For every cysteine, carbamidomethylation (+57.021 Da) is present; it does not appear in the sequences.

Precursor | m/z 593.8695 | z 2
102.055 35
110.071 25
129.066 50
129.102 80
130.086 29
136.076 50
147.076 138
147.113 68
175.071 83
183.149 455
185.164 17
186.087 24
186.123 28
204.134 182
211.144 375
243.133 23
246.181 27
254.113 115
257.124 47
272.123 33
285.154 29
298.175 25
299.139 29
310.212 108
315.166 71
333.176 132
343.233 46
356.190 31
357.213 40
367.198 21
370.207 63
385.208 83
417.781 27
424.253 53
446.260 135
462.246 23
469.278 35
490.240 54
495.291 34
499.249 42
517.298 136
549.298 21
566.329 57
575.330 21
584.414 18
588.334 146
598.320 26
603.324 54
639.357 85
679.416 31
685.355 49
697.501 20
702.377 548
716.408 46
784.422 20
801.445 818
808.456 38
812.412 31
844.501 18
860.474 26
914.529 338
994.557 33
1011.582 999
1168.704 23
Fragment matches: 147.113: y1; 246.181: y2; 343.233: y3; 584.414: y5; 697.501: y6; 417.781: y7++; 490.240: b4; 603.324: b5; 716.408: b6; 844.501: b7; 129.102: y1-H2O; 130.086: y1-NH3; 462.246: a4; 575.330: a5; 110.071: imm. H
ID: (-17.03)-QLQHLLKPVK
Conf.: 90%
Next best: none found
Modifications: cyclisation to pyroglutamate on the N-terminus; Monoisotopic mass: 1185.7234 Da; Explained intensity: 8%; Backbone bonds with an ion: 7 of 9; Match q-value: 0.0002; Measured neutral mass: 1185.724 Da

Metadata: Sample conditions: material: cells. Proteolytic enzyme: trypsin. What were the spectra measured on? Orbitrap Fusion Lumos.